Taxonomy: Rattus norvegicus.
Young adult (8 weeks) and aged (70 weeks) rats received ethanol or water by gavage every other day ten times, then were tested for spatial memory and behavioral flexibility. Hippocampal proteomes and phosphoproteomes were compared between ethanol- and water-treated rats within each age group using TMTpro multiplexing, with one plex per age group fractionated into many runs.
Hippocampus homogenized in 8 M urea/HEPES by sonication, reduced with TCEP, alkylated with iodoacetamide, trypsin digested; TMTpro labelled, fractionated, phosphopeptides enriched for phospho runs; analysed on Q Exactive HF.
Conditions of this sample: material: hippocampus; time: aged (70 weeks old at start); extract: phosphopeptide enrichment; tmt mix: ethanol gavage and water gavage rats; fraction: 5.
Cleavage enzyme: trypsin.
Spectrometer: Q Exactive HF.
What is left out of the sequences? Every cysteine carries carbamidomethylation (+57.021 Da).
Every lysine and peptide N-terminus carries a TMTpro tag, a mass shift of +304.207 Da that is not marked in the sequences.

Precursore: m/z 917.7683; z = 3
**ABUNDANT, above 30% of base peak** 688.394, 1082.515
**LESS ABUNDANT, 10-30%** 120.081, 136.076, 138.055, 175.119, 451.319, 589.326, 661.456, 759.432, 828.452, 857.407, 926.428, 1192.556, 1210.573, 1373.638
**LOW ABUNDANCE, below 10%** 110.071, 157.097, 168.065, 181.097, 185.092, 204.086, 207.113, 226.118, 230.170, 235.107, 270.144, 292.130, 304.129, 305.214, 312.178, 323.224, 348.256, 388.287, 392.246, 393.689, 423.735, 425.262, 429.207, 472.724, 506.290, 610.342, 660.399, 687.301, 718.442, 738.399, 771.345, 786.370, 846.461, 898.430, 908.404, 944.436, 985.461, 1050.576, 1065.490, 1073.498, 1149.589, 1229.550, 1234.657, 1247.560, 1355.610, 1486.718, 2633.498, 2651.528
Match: SNT(+79.97)VASFSSLYQPSCQGQLHR (prob. 0.99)
Mods: phosphorylation on T3
Calculated mass: 2750.2808 Da
Mass error: +0.8 ppm
Share of listed intensity explained: 72%
Backbone bonds with an ion: 17 of 20
Protein: Tuberin (Tsc2, P49816)
Position in protein: 1269-1289
Precursor neutral mass: 2750.283 Da
Residues whose order the peaks leave open: F7-S9, G17-Q18
Fragment annotation: 175.119 = y1, 312.178 = y2, 425.262 = y3, 610.342 = y5, 738.399 = y6, 898.430 = y7, 985.461 = y8, 1082.515 = y9, 1210.573 = y10, 1373.638 = y11, 1486.718 = y12, 392.246 = b1, 506.290 = b2, 687.301 = b3, 786.370 = b4, 857.407 = b5, 944.436 = b6, 1065.490 = y9-NH3, 1192.556 = y10-H2O, 589.326 = b3-H3PO4, 688.394 = b4-H3PO4, 759.432 = b5-H3PO4, 846.461 = b6-H3PO4, 926.428 = b6-H2O, 1073.498 = b7-H2O, 1247.560 = b9-H2O, 157.097 = internal PS-CO, 185.092 = internal PS, 207.113 = internal SF-CO, 226.118 = internal QP, 235.107 = internal SF, 292.130 = internal YQ, 110.071 = imm(H), 120.081 = imm(F), 136.076 = imm(Y), 305.214 = cleaved tag